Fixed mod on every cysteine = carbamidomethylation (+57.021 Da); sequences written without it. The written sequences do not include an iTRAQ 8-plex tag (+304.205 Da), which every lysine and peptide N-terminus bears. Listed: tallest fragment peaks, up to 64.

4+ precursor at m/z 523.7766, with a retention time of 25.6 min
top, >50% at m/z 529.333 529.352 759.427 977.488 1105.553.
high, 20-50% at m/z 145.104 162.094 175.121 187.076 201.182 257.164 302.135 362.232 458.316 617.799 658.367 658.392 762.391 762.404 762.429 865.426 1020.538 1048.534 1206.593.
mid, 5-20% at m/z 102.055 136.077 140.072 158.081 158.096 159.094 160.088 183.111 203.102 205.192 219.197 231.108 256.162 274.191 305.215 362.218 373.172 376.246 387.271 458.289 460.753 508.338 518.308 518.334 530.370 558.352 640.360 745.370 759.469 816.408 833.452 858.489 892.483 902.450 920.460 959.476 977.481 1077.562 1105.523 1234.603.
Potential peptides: {"REGDASGAGEVTEAALVR": "99%"}
PTMs: only the fixed ones
Cleavages seen: 15 of 17
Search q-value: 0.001
Precursor neutral mass: 2091.077 Da
Marked peaks: 175.12 = y1, 274.19 = y2, 387.27 = y3, 458.32 = y4, 529.35 = y5, 658.39 = y6, 759.43 = y7, 858.49 = y8, 816.41 = y17++, 762.40 = b4, 833.45 = b5, 920.46 = b6, 977.49 = b7, 1048.53 = b8, 1105.55 = b9, 1234.60 = b10, 617.80 = b10++, 959.48 = b17++, 257.16 = y2-NH3, 745.37 = b4-NH3, 902.45 = b6-H2O, 892.48 = a6, 1020.54 = a8, 1077.56 = a9, 302.14 = internal TEA, 373.17 = internal TEAA, 102.06 = Imm-E, 305.22 = tag ion

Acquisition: This sample is of Felis catus origin. Sample details: time: 7 days post-infection. The sample was digested using trypsin. Run on TripleTOF 5600.